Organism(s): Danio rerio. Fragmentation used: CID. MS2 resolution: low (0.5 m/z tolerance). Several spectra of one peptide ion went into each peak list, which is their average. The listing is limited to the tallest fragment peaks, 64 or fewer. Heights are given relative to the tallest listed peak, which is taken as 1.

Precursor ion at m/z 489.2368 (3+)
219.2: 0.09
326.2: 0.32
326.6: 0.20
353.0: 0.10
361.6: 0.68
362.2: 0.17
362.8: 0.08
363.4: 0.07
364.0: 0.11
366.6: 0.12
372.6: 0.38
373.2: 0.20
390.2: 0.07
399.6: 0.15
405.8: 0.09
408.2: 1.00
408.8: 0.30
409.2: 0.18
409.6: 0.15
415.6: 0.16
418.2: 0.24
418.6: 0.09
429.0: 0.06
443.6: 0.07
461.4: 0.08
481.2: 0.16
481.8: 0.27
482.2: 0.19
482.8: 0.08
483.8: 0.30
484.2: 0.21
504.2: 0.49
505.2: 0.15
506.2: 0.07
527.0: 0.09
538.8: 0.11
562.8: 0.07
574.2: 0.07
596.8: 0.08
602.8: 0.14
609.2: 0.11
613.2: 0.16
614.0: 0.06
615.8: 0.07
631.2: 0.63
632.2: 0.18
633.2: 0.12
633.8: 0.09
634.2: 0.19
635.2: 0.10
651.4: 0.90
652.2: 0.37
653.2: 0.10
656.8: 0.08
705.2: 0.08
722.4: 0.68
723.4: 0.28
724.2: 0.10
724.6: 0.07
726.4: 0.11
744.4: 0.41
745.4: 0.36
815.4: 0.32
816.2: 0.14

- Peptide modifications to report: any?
  No modification to report.

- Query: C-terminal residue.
  Lysine, written K.

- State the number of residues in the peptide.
  It contains 12 residues.

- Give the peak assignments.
  408.2: b7++, 651.4: y5, 361.6: y6++, 722.4: y6, 631.2: b5, 504.2: y4, 744.4: b6, 372.6: b6++, 815.4: b7, 326.2: y5++, 723.4: y6 isotope, 481.8: b8++, 418.2: y7++, 632.2: b5 isotope, 505.2: y4 isotope, 602.8: b10++, 726.4: b6-H2O, 538.8: b9++, 596.8: y10++, 390.2: y3

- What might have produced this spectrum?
  WSEDILAFNQDK
P(correct): 99%

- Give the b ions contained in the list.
  b5, b6, b7, b8, b9 and b10.

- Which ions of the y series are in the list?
  y3, y4, y5, y6, y7 and y10.

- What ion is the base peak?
  mz=408.2; ion=b7++; description=the first 7 residues (WSEDILA), charge 2+

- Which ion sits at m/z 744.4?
  Ion b6 is the peak at m/z 744.4: the first 6 residues (WSEDIL), charge 1+.